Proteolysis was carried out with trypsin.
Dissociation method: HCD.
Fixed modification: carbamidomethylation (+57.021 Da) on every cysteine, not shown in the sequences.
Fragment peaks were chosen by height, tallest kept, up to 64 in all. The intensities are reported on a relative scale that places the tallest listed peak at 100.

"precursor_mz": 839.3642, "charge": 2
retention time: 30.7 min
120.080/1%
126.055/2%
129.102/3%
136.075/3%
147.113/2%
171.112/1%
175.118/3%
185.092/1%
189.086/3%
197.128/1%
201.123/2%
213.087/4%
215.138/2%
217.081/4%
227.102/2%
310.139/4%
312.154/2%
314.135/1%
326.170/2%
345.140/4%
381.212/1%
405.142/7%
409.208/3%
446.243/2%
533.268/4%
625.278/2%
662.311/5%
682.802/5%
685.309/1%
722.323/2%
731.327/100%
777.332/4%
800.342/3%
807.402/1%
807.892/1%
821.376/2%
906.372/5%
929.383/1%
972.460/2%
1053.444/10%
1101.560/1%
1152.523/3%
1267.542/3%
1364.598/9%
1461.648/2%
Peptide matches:
* SEPPDVFEDESPSSR (99%)
Modifications: none
Elemental formula: C70H104N18O30
Precursor mass error: -1.6 ppm
Cleavages seen: 11 of 14
Observed mass: 1676.714 Da
Peptide ends: one end was not made by the enzyme
Peaks accounted for: Imm-F = 120.080, y1 = 175.118, int SP = 185.092, a2 = 189.086, int PD = 213.087, b2 = 217.081, int EP = 227.102, int PPD = 310.139, int PDV = 312.154, b3 = 314.135, int PPDV = 409.208, y4 = 446.243, y5 = 533.268, b6 = 625.278, y6 = 662.311, y12(2+) = 682.802, y13-H2O(2+) = 722.323, y13(2+) = 731.327, y7 = 777.332, y8 = 906.372, y9 = 1053.444, y10 = 1152.523, y11 = 1267.542, y12 = 1364.598, y13 = 1461.648